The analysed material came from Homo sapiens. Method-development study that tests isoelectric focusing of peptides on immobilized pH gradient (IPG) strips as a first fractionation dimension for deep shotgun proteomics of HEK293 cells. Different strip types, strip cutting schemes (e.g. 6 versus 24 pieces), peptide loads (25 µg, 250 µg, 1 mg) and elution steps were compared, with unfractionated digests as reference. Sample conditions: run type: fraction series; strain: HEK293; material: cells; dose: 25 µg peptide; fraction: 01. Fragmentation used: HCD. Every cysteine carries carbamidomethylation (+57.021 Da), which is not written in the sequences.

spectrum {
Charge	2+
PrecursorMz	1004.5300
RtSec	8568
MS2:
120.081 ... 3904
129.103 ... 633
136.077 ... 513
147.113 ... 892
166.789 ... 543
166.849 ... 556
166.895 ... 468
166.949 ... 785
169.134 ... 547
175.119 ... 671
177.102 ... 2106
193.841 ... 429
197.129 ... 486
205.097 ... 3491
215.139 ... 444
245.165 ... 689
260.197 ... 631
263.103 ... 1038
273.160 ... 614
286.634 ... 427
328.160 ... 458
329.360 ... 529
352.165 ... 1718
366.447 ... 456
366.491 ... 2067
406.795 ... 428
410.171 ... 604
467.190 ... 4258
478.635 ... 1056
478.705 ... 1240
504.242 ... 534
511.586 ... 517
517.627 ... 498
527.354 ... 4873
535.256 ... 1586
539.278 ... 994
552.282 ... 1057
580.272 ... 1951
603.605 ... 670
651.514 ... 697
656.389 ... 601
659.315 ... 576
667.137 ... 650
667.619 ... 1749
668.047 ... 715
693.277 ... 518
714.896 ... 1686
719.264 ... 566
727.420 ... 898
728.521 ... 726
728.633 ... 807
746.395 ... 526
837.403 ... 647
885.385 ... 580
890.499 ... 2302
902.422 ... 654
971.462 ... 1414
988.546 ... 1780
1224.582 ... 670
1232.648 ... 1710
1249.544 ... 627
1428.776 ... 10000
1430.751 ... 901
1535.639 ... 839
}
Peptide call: GFFDIPVDNLYAEPAVLK
Posterior probability: 0.99
PTMs: none
Elemental formula: C96H142N20O27
Protein match: Ribose-phosphate pyrophosphokinase 1 (PRPS1, P60891)
Protein positions: 136-153
Organism: Homo sapiens
Measured neutral mass: 2007.045 Da
Order taken from the database: G1-F2, P6-V7, D8-L10, Y11-A12, P14-V16
Explained peaks: 1428.776 is y13 | 527.354 is y5 | 467.190 is b4 | 120.081 is imm(F) | 205.097 is b2 | 890.499 is y8 | 177.102 is a2 | 580.272 is b5 | 352.165 is b3 | 1232.648 is y11 | 714.896 is y13++ | 552.282 is a5 | 263.103 is internal FD | 539.278 is internal PVDNL | 147.113 is y1 | 129.103 is y1-H2O | 260.197 is y2 | 410.171 is internal FFD | 656.389 is y6 | 659.315 is b6-H2O | 169.134 is internal PV-CO | 136.077 is imm(Y) | 197.129 is internal PV